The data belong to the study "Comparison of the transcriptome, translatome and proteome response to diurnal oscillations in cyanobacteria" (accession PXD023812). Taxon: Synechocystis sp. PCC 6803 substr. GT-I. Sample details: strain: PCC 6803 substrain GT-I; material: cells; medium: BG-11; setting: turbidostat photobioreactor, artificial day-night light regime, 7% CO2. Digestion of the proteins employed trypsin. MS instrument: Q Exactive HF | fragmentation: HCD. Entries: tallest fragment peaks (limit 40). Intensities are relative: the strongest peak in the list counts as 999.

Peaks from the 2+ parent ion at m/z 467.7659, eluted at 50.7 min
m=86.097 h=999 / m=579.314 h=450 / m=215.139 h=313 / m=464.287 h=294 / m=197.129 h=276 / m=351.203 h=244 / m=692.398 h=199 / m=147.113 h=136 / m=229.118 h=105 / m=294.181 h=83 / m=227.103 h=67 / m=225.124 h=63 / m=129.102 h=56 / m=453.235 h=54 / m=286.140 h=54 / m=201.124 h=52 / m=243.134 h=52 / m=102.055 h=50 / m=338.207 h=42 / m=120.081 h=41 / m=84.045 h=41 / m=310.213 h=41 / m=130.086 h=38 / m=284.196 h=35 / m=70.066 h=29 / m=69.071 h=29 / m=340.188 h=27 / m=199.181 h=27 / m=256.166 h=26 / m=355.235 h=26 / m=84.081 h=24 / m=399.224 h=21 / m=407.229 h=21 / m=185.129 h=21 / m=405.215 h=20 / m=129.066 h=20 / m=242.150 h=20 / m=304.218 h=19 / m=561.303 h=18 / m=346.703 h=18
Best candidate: ELIDLGFK [high]
Chemical formula: C44H71N9O13
Precursor error: +0.1 ppm
Share of listed intensity explained: 83%
Organism: Synechocystis sp.
Peak assignments:
m=86.097 h=999 L/I immonium / m=579.314 h=450 y_5+ / m=215.139 h=313 a_2+ / m=464.287 h=294 y_4+ / m=197.129 h=276 unassigned / m=351.203 h=244 y_3+ / m=692.398 h=199 y_6+ / m=147.113 h=136 y_1+ / m=229.118 h=105 int. ID / m=294.181 h=83 y_2+ / m=227.103 h=67 unassigned / m=225.124 h=63 b_2-H2O+ / m=129.102 h=56 y_1-H2O+ / m=453.235 h=54 b_4-H2O+ / m=286.140 h=54 int. DLG / m=201.124 h=52 int. ID-CO / m=243.134 h=52 b_2+ / m=102.055 h=50 a_1+ / m=338.207 h=42 b_3-H2O+ / m=120.081 h=41 F immonium / m=84.045 h=41 E-H2O immonium / m=310.213 h=41 unassigned / m=130.086 h=38 y_1-NH3+ / m=284.196 h=35 unassigned / m=70.066 h=29 unassigned / m=69.071 h=29 unassigned / m=340.188 h=27 unassigned / m=199.181 h=27 unassigned / m=256.166 h=26 unassigned / m=355.235 h=26 unassigned / m=84.081 h=24 K-NH3 immonium / m=399.224 h=21 int. IDLG / m=407.229 h=21 unassigned / m=185.129 h=21 unassigned / m=405.215 h=20 unassigned / m=129.066 h=20 unassigned / m=242.150 h=20 unassigned / m=304.218 h=19 unassigned / m=561.303 h=18 y_5-H2O+ / m=346.703 h=18 y_6++